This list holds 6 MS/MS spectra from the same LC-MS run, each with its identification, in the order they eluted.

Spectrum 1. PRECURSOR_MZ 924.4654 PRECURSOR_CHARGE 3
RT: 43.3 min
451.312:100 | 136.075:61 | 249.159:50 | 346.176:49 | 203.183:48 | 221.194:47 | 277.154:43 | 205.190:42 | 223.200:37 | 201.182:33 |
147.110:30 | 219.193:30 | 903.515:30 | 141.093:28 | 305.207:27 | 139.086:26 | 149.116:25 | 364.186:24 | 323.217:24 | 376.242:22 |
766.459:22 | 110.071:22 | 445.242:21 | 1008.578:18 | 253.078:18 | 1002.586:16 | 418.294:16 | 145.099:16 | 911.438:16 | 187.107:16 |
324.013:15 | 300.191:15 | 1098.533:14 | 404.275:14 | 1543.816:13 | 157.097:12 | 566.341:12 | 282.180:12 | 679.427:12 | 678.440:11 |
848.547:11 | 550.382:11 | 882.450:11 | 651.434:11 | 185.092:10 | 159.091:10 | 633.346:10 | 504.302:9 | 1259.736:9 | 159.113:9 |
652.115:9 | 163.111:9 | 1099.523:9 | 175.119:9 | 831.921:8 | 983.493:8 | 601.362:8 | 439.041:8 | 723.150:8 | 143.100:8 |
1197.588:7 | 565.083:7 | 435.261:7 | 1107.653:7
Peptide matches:
1) YLSVLTETTTC(+57.02)NEGTVVHSLDK(+304.21) (99%)
Matched intensity: 42%
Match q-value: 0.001
Protein: Oplophorus-luciferin 2-monooxygenase non-catalytic subunit (C7M84_006288, A0A3R7P4H1)
Residues: 340-361
Fragment matches:
451.312:100 (y1) | 136.075:61 (imm(Y)) | 249.159:50 (a2) | 346.176:49 (b3-18) | 203.183:48 (?) | 221.194:47 (?) | 277.154:43 (b2) | 205.190:42 (?) | 223.200:37 (?) | 201.182:33 (?) |
147.110:30 (?) | 219.193:30 (?) | 903.515:30 (y5) | 141.093:28 (?) | 305.207:27 (?) | 139.086:26 (?) | 149.116:25 (?) | 364.186:24 (b3) | 323.217:24 (?) | 376.242:22 (?) |
766.459:22 (y4) | 110.071:22 (imm(H)) | 445.242:21 (b4-18) | 1008.578:18 (?) | 253.078:18 (?) | 1002.586:16 (y6) | 418.294:16 (?) | 145.099:16 (?) | 911.438:16 (?) | 187.107:16 (?) |
324.013:15 (?) | 300.191:15 (int(LSV)) | 1098.533:14 (y17^2+) | 404.275:14 (?) | 1543.816:13 (?) | 157.097:12 (?) | 566.341:12 (y2) | 282.180:12 (int(LSV-18)) | 679.427:12 (y3) | 678.440:11 (?) |
848.547:11 (?) | 550.382:11 (?) | 882.450:11 (y13^2+) | 651.434:11 (?) | 185.092:10 (?) | 159.091:10 (?) | 633.346:10 (?) | 504.302:9 (?) | 1259.736:9 (y9) | 159.113:9 (?) |
652.115:9 (?) | 163.111:9 (?) | 1099.523:9 (?) | 175.119:9 (?) | 831.921:8 (y12^2+) | 983.493:8 (y15^2+) | 601.362:8 (?) | 439.041:8 (?) | 723.150:8 (?) | 143.100:8 (?) |
1197.588:7 (?) | 565.083:7 (?) | 435.261:7 (?) | 1107.653:7 (?)

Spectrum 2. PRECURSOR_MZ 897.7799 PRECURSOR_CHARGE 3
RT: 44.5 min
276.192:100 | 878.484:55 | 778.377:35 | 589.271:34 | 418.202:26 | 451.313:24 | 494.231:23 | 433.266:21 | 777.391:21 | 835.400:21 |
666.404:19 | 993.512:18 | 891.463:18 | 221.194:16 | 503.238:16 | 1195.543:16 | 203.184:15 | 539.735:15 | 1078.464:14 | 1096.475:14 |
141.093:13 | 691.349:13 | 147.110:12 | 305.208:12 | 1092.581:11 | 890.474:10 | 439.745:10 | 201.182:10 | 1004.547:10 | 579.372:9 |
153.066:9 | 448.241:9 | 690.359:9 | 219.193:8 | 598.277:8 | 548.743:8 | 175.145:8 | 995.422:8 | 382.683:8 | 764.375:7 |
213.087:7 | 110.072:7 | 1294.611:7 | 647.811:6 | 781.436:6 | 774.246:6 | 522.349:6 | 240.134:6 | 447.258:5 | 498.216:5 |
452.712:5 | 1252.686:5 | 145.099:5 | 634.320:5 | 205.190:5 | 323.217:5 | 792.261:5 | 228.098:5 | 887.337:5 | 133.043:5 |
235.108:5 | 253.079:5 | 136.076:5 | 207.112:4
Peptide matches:
1) (+304.21)-QGGC(+57.02)GAC(+57.02)TVVASFVDPDSGAK(+304.21) (99%)
Matched intensity: 32%
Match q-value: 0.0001
Protein: 2Fe-2S ferredoxin-type domain-containing protein (C7M84_017826, A0A3R7P924)
Residues: 74-94
Fragment matches:
276.192:100 (?) | 878.484:55 (y6) | 778.377:35 (?) | 589.271:34 (?) | 418.202:26 (?) | 451.313:24 (y1) | 494.231:23 (?) | 433.266:21 (b1) | 777.391:21 (?) | 835.400:21 (b6) |
666.404:19 (y4) | 993.512:18 (y7) | 891.463:18 (?) | 221.194:16 (?) | 503.238:16 (?) | 1195.543:16 (b9) | 203.184:15 (?) | 539.735:15 (?) | 1078.464:14 (b8-18) | 1096.475:14 (b8) |
141.093:13 (?) | 691.349:13 (?) | 147.110:12 (?) | 305.208:12 (?) | 1092.581:11 (y8) | 890.474:10 (?) | 439.745:10 (y6^2+) | 201.182:10 (?) | 1004.547:10 (?) | 579.372:9 (y3) |
153.066:9 (?) | 448.241:9 (?) | 690.359:9 (y11-18^2+) | 219.193:8 (?) | 598.277:8 (?) | 548.743:8 (?) | 175.145:8 (?) | 995.422:8 (b7) | 382.683:8 (?) | 764.375:7 (?) |
213.087:7 (?) | 110.072:7 (?) | 1294.611:7 (b10) | 647.811:6 (?) | 781.436:6 (y5) | 774.246:6 (?) | 522.349:6 (y2) | 240.134:6 (?) | 447.258:5 (?) | 498.216:5 (?) |
452.712:5 (?) | 1252.686:5 (?) | 145.099:5 (?) | 634.320:5 (?) | 205.190:5 (?) | 323.217:5 (?) | 792.261:5 (?) | 228.098:5 (?) | 887.337:5 (?) | 133.043:5 (imm(C(cam))) |
235.108:5 (?) | 253.079:5 (?) | 136.076:5 (?) | 207.112:4 (?)

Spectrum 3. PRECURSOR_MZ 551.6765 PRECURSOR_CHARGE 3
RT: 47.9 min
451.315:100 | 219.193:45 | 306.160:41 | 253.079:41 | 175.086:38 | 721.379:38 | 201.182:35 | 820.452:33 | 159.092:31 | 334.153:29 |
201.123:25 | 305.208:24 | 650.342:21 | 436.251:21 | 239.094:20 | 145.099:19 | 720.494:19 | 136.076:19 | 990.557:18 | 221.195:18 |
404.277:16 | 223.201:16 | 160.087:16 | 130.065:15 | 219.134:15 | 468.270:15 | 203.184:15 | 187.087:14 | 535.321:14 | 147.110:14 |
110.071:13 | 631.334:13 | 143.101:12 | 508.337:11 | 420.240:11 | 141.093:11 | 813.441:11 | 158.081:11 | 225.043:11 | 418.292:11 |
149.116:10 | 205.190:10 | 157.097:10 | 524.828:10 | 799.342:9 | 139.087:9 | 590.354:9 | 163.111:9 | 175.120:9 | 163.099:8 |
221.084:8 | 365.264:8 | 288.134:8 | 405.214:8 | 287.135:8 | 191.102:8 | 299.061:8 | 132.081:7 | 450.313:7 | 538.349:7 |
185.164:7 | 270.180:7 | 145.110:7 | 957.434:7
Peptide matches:
1) (+304.21)-MVN(+0.98)AVLGLVK(+304.21) (99%)
Matched intensity: 25%
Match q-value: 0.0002
Protein: ES1-like protein, mitochondrial (C7M84_000193, A0A423TX84)
Residues: 243-252
Fragment matches:
451.315:100 (y1) | 219.193:45 (?) | 306.160:41 (?) | 253.079:41 (?) | 175.086:38 (?) | 721.379:38 (b4) | 201.182:35 (?) | 820.452:33 (b5) | 159.092:31 (?) | 334.153:29 (?) |
201.123:25 (?) | 305.208:24 (?) | 650.342:21 (b3) | 436.251:21 (b1) | 239.094:20 (?) | 145.099:19 (?) | 720.494:19 (y4) | 136.076:19 (?) | 990.557:18 (b7) | 221.195:18 (?) |
404.277:16 (?) | 223.201:16 (?) | 160.087:16 (?) | 130.065:15 (?) | 219.134:15 (?) | 468.270:15 (?) | 203.184:15 (?) | 187.087:14 (?) | 535.321:14 (b2) | 147.110:14 (?) |
110.071:13 (?) | 631.334:13 (?) | 143.101:12 (?) | 508.337:11 (?) | 420.240:11 (?) | 141.093:11 (?) | 813.441:11 (?) | 158.081:11 (?) | 225.043:11 (?) | 418.292:11 (?) |
149.116:10 (?) | 205.190:10 (?) | 157.097:10 (?) | 524.828:10 (?) | 799.342:9 (?) | 139.087:9 (?) | 590.354:9 (?) | 163.111:9 (?) | 175.120:9 (?) | 163.099:8 (?) |
221.084:8 (?) | 365.264:8 (?) | 288.134:8 (?) | 405.214:8 (?) | 287.135:8 (?) | 191.102:8 (?) | 299.061:8 (?) | 132.081:7 (?) | 450.313:7 (?) | 538.349:7 (?) |
185.164:7 (?) | 270.180:7 (int(VLG)) | 145.110:7 (?) | 957.434:7 (?)

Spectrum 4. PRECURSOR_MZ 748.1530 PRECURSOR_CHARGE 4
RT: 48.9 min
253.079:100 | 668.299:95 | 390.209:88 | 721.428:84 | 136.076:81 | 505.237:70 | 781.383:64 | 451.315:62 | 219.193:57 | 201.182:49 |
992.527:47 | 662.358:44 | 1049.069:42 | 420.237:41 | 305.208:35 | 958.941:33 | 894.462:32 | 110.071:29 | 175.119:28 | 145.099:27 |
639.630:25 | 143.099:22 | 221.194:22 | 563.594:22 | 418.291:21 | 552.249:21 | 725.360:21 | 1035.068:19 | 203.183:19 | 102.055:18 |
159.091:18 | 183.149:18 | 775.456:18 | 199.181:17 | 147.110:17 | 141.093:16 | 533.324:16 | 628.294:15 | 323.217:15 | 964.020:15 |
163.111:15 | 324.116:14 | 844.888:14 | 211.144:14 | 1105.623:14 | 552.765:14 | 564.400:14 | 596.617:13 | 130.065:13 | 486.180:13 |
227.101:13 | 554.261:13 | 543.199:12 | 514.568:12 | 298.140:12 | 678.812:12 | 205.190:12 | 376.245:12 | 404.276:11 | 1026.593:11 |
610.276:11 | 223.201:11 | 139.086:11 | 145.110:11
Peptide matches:
1) (+304.21)-DIEISFK(+304.21)PESGDGLILYNSQR (99%)
Matched intensity: 31%
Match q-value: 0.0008
Protein: Putative basement membrane-specific heparan sulfate proteoglycan core protein isoform X11 (C7M84_005268, A0A3R7SUV3)
Residues: 1775-1795
Fragment matches:
253.079:100 (?) | 668.299:95 (?) | 390.209:88 (y3) | 721.428:84 (b7^2+) | 136.076:81 (imm(Y)) | 505.237:70 (?) | 781.383:64 (?) | 451.315:62 (?) | 219.193:57 (?) | 201.182:49 (?) |
992.527:47 (b13^2+) | 662.358:44 (b3) | 1049.069:42 (b14^2+) | 420.237:41 (b1) | 305.208:35 (?) | 958.941:33 (?) | 894.462:32 (?) | 110.071:29 (?) | 175.119:28 (y1) | 145.099:27 (?) |
639.630:25 (?) | 143.099:22 (?) | 221.194:22 (?) | 563.594:22 (?) | 418.291:21 (?) | 552.249:21 (?) | 725.360:21 (?) | 1035.068:19 (?) | 203.183:19 (?) | 102.055:18 (imm(E)) |
159.091:18 (?) | 183.149:18 (?) | 775.456:18 (b4) | 199.181:17 (?) | 147.110:17 (?) | 141.093:16 (?) | 533.324:16 (b2) | 628.294:15 (?) | 323.217:15 (?) | 964.020:15 (b12^2+) |
163.111:15 (?) | 324.116:14 (?) | 844.888:14 (?) | 211.144:14 (?) | 1105.623:14 (b15^2+) | 552.765:14 (?) | 564.400:14 (?) | 596.617:13 (?) | 130.065:13 (?) | 486.180:13 (int(PESGD)) |
227.101:13 (?) | 554.261:13 (?) | 543.199:12 (?) | 514.568:12 (?) | 298.140:12 (?) | 678.812:12 (?) | 205.190:12 (?) | 376.245:12 (?) | 404.276:11 (?) | 1026.593:11 (?) |
610.276:11 (?) | 223.201:11 (?) | 139.086:11 (?) | 145.110:11 (?)

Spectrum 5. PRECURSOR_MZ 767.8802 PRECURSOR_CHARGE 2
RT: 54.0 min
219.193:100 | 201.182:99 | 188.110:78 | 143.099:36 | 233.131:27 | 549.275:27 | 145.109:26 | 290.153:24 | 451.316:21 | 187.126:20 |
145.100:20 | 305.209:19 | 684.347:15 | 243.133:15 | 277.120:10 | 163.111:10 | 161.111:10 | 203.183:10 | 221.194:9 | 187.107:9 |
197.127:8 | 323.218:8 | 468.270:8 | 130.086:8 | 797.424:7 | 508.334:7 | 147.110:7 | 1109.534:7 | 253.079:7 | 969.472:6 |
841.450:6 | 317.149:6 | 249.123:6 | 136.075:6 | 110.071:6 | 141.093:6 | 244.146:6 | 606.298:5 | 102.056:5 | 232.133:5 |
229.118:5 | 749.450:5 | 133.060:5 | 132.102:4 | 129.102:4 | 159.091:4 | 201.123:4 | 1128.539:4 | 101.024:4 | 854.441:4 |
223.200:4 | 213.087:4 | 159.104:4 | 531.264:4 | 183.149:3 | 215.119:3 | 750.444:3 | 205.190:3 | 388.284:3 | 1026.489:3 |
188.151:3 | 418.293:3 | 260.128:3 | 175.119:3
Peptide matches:
1) (+304.21)-YTDLGDGTFEL (90%)
Matched intensity: 12%
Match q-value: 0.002
Protein: Lipocalin/cytosolic fatty-acid binding domain-containing protein (C7M84_008704, A0A3R7QN91)
Residues: 70-80
Fragment matches:
219.193:100 (?) | 201.182:99 (?) | 188.110:78 (?) | 143.099:36 (?) | 233.131:27 (?) | 549.275:27 (?) | 145.109:26 (?) | 290.153:24 (?) | 451.316:21 (?) | 187.126:20 (?) |
145.100:20 (?) | 305.209:19 (cleaved tag) | 684.347:15 (b3) | 243.133:15 (y2-18) | 277.120:10 (?) | 163.111:10 (?) | 161.111:10 (?) | 203.183:10 (?) | 221.194:9 (?) | 187.107:9 (?) |
197.127:8 (?) | 323.218:8 (?) | 468.270:8 (b1) | 130.086:8 (?) | 797.424:7 (b4) | 508.334:7 (?) | 147.110:7 (?) | 1109.534:7 (b8-18) | 253.079:7 (?) | 969.472:6 (b6) |
841.450:6 (?) | 317.149:6 (?) | 249.123:6 (?) | 136.075:6 (imm(Y)) | 110.071:6 (?) | 141.093:6 (?) | 244.146:6 (?) | 606.298:5 (?) | 102.056:5 (?) | 232.133:5 (?) |
229.118:5 (?) | 749.450:5 (?) | 133.060:5 (?) | 132.102:4 (y1) | 129.102:4 (?) | 159.091:4 (?) | 201.123:4 (?) | 1128.539:4 (?) | 101.024:4 (?) | 854.441:4 (b5) |
223.200:4 (?) | 213.087:4 (?) | 159.104:4 (?) | 531.264:4 (?) | 183.149:3 (?) | 215.119:3 (?) | 750.444:3 (?) | 205.190:3 (?) | 388.284:3 (?) | 1026.489:3 (b7) |
188.151:3 (?) | 418.293:3 (?) | 260.128:3 (?) | 175.119:3 (?)

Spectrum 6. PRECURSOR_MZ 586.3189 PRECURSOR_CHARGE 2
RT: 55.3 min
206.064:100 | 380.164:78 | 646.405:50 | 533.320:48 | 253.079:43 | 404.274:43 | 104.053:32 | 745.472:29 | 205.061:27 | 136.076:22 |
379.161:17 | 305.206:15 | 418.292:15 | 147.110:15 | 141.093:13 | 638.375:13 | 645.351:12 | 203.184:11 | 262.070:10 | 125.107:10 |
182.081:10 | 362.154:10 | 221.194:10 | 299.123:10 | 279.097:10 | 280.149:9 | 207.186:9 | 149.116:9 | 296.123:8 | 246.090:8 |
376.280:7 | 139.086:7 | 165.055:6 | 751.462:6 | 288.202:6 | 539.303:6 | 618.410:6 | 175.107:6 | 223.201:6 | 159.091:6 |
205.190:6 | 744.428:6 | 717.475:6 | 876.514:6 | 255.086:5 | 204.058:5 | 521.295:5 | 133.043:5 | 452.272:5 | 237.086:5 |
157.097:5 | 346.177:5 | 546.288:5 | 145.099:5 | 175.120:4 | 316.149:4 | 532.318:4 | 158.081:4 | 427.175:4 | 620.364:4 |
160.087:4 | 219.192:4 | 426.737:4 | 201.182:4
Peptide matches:
1) (+304.21)-LDLVMNY (98%)
Matched intensity: 28%
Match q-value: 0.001
Protein: Putative lysosome-associated membrane glycoprotein 1 (C7M84_007133, A0A423TD31)
Residues: 138-144
Fragment matches:
206.064:100 (?) | 380.164:78 (?) | 646.405:50 (b3) | 533.320:48 (b2) | 253.079:43 (?) | 404.274:43 (?) | 104.053:32 (imm(M)) | 745.472:29 (b4) | 205.061:27 (?) | 136.076:22 (imm(Y)) |
379.161:17 (?) | 305.206:15 (?) | 418.292:15 (b1) | 147.110:15 (?) | 141.093:13 (?) | 638.375:13 (?) | 645.351:12 (?) | 203.184:11 (?) | 262.070:10 (?) | 125.107:10 (?) |
182.081:10 (y1) | 362.154:10 (?) | 221.194:10 (?) | 299.123:10 (?) | 279.097:10 (y2-17) | 280.149:9 (?) | 207.186:9 (?) | 149.116:9 (?) | 296.123:8 (y2) | 246.090:8 (?) |
376.280:7 (?) | 139.086:7 (?) | 165.055:6 (?) | 751.462:6 (?) | 288.202:6 (?) | 539.303:6 (?) | 618.410:6 (a3) | 175.107:6 (?) | 223.201:6 (?) | 159.091:6 (?) |
205.190:6 (?) | 744.428:6 (?) | 717.475:6 (a4) | 876.514:6 (b5) | 255.086:5 (?) | 204.058:5 (?) | 521.295:5 (?) | 133.043:5 (?) | 452.272:5 (?) | 237.086:5 (?) |
157.097:5 (?) | 346.177:5 (?) | 546.288:5 (?) | 145.099:5 (?) | 175.120:4 (?) | 316.149:4 (?) | 532.318:4 (?) | 158.081:4 (?) | 427.175:4 (?) | 620.364:4 (?) |
160.087:4 (?) | 219.192:4 (?) | 426.737:4 (?) | 201.182:4 (?)

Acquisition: Biological source: Penaeus vannamei. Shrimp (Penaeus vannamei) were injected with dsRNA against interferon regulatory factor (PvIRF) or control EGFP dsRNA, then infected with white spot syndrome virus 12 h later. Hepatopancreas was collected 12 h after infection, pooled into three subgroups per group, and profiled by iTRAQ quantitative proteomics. Sample details: material: hepatopancreas; treatment: white spot syndrome virus infection; time: 12 h post infection. Protease: trypsin. For these measurements the instrument was Q Exactive HF.